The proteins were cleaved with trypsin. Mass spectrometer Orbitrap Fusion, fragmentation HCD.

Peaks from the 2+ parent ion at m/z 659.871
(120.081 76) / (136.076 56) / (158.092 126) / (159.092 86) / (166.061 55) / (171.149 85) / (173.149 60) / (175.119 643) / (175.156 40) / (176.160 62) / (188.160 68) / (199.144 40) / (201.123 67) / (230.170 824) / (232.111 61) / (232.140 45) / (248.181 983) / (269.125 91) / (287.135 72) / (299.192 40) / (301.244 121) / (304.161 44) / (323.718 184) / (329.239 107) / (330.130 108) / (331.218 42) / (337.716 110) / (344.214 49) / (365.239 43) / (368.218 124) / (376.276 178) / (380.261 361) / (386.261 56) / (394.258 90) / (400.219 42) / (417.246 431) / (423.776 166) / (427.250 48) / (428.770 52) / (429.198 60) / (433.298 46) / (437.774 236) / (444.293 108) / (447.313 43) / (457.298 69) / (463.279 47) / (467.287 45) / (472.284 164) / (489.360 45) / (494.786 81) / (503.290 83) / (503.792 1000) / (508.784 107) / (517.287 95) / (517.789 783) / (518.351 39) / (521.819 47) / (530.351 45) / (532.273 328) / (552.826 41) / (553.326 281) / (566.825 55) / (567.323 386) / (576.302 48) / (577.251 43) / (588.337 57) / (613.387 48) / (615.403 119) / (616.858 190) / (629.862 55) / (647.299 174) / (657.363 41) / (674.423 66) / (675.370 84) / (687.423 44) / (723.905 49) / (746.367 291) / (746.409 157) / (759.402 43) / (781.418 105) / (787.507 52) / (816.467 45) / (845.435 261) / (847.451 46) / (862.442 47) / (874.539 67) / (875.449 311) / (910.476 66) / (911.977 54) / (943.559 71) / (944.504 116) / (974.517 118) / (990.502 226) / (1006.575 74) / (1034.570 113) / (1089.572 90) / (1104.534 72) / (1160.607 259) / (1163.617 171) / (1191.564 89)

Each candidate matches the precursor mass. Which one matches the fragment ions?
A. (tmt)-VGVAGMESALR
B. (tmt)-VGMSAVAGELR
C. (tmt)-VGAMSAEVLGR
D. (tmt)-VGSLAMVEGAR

Final answer: C, (tmt)-VGAMSAEVLGR. How many b and y ions does each candidate match? 5 for A, 6 for B, 13 for C and 4 for D.

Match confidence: 99%
Peak annotations: y1-NH3 158.092 | y1 175.119 | intact tag 230.170 | y2 232.140 | a1 301.244 | b1 329.239 | b2 386.261 | y4 444.293 | b3 457.298 | b4 588.337 | b5-H2O 657.363 | b5 675.370 | b6 746.409 | a7 847.451 | y8 862.442 | b7 875.449 | b8 974.517 | y10 990.502